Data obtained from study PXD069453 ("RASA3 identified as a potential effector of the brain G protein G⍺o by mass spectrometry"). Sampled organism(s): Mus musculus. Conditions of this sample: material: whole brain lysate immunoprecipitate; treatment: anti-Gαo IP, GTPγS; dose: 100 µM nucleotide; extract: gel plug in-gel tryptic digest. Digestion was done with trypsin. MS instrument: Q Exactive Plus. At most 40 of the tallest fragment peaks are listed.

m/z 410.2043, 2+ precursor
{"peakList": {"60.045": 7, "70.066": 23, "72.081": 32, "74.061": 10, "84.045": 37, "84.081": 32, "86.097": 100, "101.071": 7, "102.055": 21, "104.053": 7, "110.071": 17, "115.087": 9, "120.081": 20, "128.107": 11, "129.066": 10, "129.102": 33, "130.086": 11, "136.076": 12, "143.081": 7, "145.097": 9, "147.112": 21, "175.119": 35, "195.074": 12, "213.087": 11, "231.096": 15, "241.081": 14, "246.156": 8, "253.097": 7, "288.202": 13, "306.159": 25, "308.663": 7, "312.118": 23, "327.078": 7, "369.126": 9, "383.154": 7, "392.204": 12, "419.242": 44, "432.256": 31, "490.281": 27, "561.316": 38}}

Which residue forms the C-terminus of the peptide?
It is arginine (R).

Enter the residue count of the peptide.
Length: 7 residues.

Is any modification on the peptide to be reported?
No modification to report.

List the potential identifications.
1. EEAALMR [confident, 99%]

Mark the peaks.
84.045 → E-H2O immonium
86.097 → L/I immonium
102.055 → a1
104.053 → M immonium
115.087 → internal-AA-CO
143.081 → internal-AA
175.119 → y1
231.096 → a2
241.081 → b2-H2O
306.159 → y2
312.118 → b3-H2O
383.154 → b4-H2O
419.242 → y3
490.281 → y4
561.316 → y5

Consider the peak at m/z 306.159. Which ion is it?
m/z 306.159 is due to y2, that is, the last 2 residues (MR), charge 1+.

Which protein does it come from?
Microtubule cross-linking factor 3 (Mtcl3, Q6NZL0), residues 532 to 538.